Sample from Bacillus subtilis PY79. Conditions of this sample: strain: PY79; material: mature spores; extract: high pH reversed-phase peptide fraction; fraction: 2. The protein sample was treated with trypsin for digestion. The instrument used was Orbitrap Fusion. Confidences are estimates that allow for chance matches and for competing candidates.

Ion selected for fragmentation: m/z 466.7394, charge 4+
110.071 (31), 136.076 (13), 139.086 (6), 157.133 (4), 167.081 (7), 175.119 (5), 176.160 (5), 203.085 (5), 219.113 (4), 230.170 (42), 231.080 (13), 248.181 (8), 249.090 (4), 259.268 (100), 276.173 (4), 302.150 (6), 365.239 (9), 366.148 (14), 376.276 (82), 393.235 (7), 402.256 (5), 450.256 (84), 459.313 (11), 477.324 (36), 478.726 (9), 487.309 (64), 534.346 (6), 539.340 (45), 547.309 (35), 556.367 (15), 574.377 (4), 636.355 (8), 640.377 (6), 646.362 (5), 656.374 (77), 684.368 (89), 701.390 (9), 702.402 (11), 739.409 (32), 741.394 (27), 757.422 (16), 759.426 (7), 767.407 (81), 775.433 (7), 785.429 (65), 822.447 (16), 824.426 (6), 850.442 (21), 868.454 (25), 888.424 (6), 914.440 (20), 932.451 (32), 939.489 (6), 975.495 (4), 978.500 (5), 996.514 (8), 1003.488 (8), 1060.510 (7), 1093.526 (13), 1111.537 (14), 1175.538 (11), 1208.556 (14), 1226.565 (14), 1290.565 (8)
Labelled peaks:
y1 +K(+229.16): 376.276
y2 +T: 477.324
y3 +P: 574.377
b1 +(+229.16)-Y: 393.235
b2 +G: 450.256
b3 +P: 547.309
b4 +H: 684.368
b6 +TM(+15.99): 932.451
b7 +A: 1003.488
b8 +G: 1060.510
b9 +D: 1175.538
b10 +D: 1290.565
y2-18: 459.313
y3-18: 556.367
b5-18: 767.407
b6-64: 868.454
b6-18: 914.440
b7-64: 939.489
b8-64: 996.514
b9-64: 1111.537
b10-64: 1226.565
a1: 365.239
a4: 656.374
a7: 975.495
int(TM(+15.99)-18): 231.080
int(TM(+15.99)): 249.090
imm. H: 110.071
imm. Y: 136.076
intact tag: 230.170
Possible peptides: {"(+229.16)-YGPHTM(+15.99)AGDDPTK(+229.16)": 0.99}
Molecular formula: C75[13C]8H128N18[15N]2O26S
Monoisotopic mass: 1862.9238 Da
Mass error: +2.5 ppm
Share of listed intensity explained: 58%
Cleavages seen: 11 of 12
From protein: Pyruvate dehydrogenase E1 component subunit alpha (pdhA, P21881)
Species: Bacillus subtilis
Observed mass: 1862.928 Da